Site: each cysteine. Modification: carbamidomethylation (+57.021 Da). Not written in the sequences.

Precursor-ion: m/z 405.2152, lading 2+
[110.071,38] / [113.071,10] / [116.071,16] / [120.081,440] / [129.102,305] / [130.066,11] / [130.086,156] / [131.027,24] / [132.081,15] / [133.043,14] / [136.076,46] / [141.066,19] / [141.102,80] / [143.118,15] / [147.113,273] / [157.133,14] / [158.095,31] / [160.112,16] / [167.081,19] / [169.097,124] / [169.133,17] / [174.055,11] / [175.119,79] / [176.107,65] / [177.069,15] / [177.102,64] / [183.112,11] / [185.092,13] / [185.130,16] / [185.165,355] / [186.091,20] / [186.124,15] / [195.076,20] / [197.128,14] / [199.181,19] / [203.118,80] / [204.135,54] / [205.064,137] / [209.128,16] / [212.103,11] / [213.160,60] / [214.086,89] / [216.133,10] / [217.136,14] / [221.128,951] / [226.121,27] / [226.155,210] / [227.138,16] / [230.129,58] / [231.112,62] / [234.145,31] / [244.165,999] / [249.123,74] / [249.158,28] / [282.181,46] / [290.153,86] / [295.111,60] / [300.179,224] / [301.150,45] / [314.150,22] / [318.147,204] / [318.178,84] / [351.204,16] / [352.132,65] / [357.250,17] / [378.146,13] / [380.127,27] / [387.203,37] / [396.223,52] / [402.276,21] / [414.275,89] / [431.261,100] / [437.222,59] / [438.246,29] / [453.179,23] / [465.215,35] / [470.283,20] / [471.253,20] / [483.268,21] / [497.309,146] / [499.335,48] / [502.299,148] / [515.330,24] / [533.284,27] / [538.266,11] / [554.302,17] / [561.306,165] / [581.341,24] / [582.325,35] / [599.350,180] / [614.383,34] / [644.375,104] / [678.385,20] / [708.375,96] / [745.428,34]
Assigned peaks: 147.113: y_1 +K, 244.165: y_2 +P, 357.250: y_3 +I, 414.275: y_4 +G, 561.306: y_5 +M(+15.99), 708.375: y_6 +F, 249.123: b_2 +TF, 453.179: b_4 +M(+15.99)G, 129.102: y_1-H2O, 130.086: y_1-NH3, 226.155: y_2-H2O, 227.138: y_2-NH3, 497.309: y_5-CH4SO, 644.375: y_6-CH4SO, 231.112: b_2-H2O, 378.146: b_3-H2O, 221.128: a_2, 177.069: internal-M(+15.99)G-CO, 205.064: internal-M(+15.99)G, 295.111: internal-FM(+15.99), 318.147: internal-M(+15.99)GI, 352.132: internal-FM(+15.99)G, 465.215: internal-FM(+15.99)GI, 120.081: F immonium
Sequence: TFM(+15.99)GIPK 99%
Chemical formula: C37H60N8O10S; Precursor error: +0.7 ppm; Backbone bonds with an ion: 6 of 6; Precursor neutral mass: 808.416 Da; Residues the ladder does not order: none

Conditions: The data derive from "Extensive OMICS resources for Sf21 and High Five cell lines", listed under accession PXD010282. Species in the dataset: Spodoptera frugiperda and Trichoplusia ni. Conditions of this sample: strain: Sf21; material: cells; extract: tryptic peptides, high pH reversed-phase prefractionated; method: MaxQuant Andromeda peak list, HCD FTMS. Digest: trypsin. Note that fragments of known charge are reported as if singly charged.